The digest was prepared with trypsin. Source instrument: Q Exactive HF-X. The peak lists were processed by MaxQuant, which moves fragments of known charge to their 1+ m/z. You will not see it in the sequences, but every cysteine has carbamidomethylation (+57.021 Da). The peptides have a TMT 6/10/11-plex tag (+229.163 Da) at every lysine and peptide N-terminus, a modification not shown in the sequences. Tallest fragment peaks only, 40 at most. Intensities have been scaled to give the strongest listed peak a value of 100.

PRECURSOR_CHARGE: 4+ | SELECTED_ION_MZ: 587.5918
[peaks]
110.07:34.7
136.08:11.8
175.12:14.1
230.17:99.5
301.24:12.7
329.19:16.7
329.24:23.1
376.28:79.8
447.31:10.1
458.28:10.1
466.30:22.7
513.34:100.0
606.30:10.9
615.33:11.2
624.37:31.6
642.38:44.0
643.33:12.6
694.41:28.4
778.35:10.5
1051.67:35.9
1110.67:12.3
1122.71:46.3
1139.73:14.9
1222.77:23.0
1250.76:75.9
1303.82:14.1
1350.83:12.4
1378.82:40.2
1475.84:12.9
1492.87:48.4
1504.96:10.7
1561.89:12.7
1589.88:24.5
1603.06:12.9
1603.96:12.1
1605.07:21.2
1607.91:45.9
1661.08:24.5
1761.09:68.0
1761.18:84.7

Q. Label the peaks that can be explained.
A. y1 +K (376.28), y2 +H (513.34), y3 +E (642.38), b1 +V (329.24), b2 +H (466.30), b4 +LD (694.41), b5 +K (1051.67), b6 +A (1122.71), b7 +Q (1250.76), b8 +Q (1378.82), b9 +N (1492.87), y3-H2O (624.37), b9-NH3 (1475.84), b10-NH3 (1589.88), a1 (301.24), a7 (1222.77), a8 (1350.83), H immonium (110.07), whole tag (230.17)

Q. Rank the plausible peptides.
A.
1. VHLDKAQQNNVEHK (prob. 0.99)

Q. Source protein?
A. Small ribosomal subunit protein eS7 (RPS7, P62081), residues 156 to 169.